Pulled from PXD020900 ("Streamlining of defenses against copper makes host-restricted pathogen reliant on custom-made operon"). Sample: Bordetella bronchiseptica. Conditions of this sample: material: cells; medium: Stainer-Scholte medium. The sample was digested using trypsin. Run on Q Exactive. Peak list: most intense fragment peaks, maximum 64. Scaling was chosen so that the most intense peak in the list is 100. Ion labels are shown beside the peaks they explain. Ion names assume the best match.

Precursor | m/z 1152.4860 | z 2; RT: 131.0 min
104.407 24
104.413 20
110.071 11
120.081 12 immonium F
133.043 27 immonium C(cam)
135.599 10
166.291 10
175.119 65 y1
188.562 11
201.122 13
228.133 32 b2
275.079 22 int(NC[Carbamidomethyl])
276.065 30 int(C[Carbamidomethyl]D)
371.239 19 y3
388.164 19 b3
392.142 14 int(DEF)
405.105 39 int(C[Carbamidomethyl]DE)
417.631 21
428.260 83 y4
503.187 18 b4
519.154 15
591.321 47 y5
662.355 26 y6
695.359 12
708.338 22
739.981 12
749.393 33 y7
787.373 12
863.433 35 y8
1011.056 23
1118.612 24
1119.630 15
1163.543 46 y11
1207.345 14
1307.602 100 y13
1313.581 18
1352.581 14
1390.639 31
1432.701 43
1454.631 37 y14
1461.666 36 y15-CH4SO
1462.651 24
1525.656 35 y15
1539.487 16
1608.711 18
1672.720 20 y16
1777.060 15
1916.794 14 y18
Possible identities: {"LNC[Carbamidomethyl]DEFAM[Oxidation]GSGNENSAYGPVR": "very high"}
Modifications: carbamidomethylation on C3 and oxidation on M8 | Chemical formula: C94H142N28O36S2 | Error: -0.4 ppm | Share of listed intensity explained: 64% | Bonds covered: 15 of 20 | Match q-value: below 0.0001 | Observed mass: 2302.957 Da